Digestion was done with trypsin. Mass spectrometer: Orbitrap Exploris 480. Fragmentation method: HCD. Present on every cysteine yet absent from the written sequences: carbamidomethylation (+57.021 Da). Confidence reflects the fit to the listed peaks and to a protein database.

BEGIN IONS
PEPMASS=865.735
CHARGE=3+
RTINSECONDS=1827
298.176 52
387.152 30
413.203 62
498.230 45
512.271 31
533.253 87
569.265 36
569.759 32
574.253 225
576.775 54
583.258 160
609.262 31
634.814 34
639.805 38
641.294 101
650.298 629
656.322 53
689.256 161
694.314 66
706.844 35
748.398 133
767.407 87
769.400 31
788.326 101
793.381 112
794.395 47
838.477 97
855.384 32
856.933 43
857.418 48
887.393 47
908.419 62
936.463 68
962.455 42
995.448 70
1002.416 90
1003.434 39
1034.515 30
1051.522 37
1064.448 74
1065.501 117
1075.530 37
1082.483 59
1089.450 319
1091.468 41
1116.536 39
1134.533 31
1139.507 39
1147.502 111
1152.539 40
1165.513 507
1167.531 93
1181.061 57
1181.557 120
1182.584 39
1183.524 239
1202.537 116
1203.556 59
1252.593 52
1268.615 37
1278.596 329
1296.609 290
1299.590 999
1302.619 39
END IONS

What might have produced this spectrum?
AAEDAVHVDSSTIPLSDVVHGMESE [0.99]

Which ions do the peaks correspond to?
* 298.176 = internal PLS
* 387.152 = b4
* 413.203 = internal PLSD
* 498.230 = b10(2+)
* 512.271 = internal PLSDV
* 583.258 = b12-H2O(2+)
* 639.805 = b13-H2O(2+)
* 641.294 = y12-H2O(2+)
* 650.298 = y12(2+)
* 689.256 = y6
* 694.314 = b7
* 706.844 = y13(2+)
* 788.326 = y7
* 793.381 = b8
* 887.393 = y8
* 908.419 = b9
* 995.448 = b10
* 1002.416 = y9
* 1082.483 = b11
* 1089.450 = y10
* 1116.536 = b22(2+)
* 1165.513 = b12-H2O
* 1181.061 = b23(2+)
* 1181.557 = b23(2+) M+1
* 1183.524 = b12
* 1202.537 = y11
* 1268.615 = a13
* 1278.596 = b13-H2O
* 1296.609 = b13
* 1299.590 = y12

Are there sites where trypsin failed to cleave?
None were missed.